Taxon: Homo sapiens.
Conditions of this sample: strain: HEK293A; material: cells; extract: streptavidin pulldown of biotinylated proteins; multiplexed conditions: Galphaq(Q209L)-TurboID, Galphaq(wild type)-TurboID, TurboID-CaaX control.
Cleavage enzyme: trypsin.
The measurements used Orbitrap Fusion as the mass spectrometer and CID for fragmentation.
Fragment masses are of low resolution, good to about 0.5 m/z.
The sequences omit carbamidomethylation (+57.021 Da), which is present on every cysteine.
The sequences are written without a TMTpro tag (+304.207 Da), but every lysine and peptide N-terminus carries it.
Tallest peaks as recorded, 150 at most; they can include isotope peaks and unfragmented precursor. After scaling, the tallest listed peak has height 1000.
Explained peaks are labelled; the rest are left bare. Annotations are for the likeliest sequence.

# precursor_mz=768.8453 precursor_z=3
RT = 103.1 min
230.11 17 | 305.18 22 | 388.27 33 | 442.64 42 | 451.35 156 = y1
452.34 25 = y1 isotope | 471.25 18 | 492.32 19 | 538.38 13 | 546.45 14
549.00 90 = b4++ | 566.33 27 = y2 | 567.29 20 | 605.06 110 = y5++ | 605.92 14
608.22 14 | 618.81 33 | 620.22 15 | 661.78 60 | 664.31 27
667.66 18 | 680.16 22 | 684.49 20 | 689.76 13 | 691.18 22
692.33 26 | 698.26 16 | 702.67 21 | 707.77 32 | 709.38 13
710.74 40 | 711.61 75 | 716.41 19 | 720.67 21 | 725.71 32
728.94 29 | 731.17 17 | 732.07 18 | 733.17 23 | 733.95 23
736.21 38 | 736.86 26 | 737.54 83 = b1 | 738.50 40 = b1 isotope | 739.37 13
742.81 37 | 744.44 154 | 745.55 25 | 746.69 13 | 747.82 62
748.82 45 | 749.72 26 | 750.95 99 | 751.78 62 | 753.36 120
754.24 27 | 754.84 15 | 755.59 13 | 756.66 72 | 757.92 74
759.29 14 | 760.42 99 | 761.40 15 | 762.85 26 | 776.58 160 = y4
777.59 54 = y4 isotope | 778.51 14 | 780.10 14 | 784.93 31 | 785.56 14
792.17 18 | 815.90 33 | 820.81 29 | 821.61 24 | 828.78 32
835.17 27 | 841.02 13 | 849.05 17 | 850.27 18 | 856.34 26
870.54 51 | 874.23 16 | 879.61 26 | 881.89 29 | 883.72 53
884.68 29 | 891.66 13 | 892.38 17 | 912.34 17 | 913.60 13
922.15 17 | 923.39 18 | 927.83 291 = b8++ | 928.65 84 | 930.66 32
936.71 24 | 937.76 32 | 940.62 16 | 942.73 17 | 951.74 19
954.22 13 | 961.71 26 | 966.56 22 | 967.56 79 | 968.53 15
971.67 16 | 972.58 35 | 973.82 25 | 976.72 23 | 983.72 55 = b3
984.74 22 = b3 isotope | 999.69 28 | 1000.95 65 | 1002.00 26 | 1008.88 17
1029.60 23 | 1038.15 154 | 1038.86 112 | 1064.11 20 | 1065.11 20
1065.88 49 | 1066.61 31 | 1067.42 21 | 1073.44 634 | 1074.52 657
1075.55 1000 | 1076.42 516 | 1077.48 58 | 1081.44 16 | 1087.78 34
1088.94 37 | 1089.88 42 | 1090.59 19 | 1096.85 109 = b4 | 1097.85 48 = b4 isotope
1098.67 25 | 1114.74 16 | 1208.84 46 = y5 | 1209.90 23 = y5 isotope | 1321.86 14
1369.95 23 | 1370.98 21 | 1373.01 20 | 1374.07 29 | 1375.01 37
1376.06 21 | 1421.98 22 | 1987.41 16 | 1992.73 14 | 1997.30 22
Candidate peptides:
#1 KFVIKPIDK: secure, 98%
Modifications: only the fixed ones | Chemical formula: C85[13C]28H190N16[15N]8O24 | Backbone bonds with an ion: 6 of 8 | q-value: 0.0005 | Measured neutral mass: 2303.514 Da | Order not fixed by the main ion series: F2-V3, P6-I7